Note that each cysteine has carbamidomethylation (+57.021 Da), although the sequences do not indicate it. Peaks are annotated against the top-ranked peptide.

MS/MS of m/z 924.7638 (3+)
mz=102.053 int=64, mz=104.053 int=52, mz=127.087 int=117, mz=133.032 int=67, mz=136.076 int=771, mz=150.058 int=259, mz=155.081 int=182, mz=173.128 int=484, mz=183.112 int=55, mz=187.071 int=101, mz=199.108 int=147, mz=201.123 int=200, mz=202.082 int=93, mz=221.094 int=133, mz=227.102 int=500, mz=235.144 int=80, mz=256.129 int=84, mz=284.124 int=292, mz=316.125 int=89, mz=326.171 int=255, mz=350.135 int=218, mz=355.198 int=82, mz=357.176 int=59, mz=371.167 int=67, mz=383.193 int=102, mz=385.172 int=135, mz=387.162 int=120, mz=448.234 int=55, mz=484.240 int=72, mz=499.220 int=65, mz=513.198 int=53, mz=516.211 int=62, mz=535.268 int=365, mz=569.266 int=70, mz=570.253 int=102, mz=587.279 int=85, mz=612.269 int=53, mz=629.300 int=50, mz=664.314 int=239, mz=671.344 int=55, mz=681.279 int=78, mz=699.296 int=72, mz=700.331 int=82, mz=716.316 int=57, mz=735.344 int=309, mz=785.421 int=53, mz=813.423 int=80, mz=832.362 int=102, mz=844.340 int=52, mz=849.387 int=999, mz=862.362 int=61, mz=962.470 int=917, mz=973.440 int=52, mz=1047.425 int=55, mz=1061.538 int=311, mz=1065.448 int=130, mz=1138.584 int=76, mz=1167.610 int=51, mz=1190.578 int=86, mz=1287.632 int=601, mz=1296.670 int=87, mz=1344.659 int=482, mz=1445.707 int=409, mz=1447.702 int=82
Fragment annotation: 150.058 -> y1 +M; 221.094 -> y2 +A; 448.234 -> y4 +RA; 535.268 -> y5 +S; 664.314 -> y6 +E; 735.344 -> y7 +A; 849.387 -> y8 +N; 962.470 -> y9 +I; 1061.538 -> y10 +V; 1190.578 -> y11 +E; 1287.632 -> y12 +P; 1344.659 -> y13 +G; 1445.707 -> y14 +T; 201.123 -> b2 +SI; 587.279 -> b6; 716.316 -> b7 +E; 1065.448 -> b10 +YGE; 832.362 -> y8-17; 183.112 -> b2-18; 385.172 -> b4-17; 499.220 -> b5-17; 569.266 -> b6-18; 570.253 -> b6-17; 699.296 -> b7-17; 862.362 -> b8-17; 1047.425 -> b10-18; 173.128 -> a2; 127.087 -> internal GP-28; 155.081 -> internal GP; 187.071 -> internal GE; 199.108 -> internal PE-28; 202.082 -> internal SN; 227.102 -> internal PE; 256.129 -> internal TGP; 284.124 -> internal GPE; 316.125 -> internal SNN; 326.171 -> internal PEV; 350.135 -> internal EYG; 355.198 -> internal VTGP; 383.193 -> internal GPEV; 387.162 -> internal SNNA; 513.198 -> internal YGEY; 104.053 -> imm M; 136.076 -> imm Y
Proposed sequence: SISNNAEYGEYVTGPEVINAESRAAM - very strong, 99%
Modified residues: none; Elemental formula: C117H182N32O44S; Calculated monoisotopic mass: 2771.2708 Da; Bond coverage: 17 of 25; Protein: Ketol-acid reductoisomerase (NADP(+)) (ilvC, Q9HVA2); Residues: 249-274; Observed mass: 2771.270 Da; Residues the ladder does not order: S1-I2, S3-A6, Y8-E10, Y11-V12, R23-A24

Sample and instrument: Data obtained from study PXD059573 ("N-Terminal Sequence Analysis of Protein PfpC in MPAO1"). Sample source (organism): Pseudomonas aeruginosa PAO1. A Coomassie-stained gel band of the protein PfpC from Pseudomonas aeruginosa MPAO1 was digested in-gel and analysed by LC-MS/MS. The aim was to map its N-terminal sequence and detect its degradation. Sample details: strain: MPAO1; extract: in-gel protease digest. The proteins were cleaved with chymotrypsin. Tandem mass spectra were obtained on Q Exactive HF.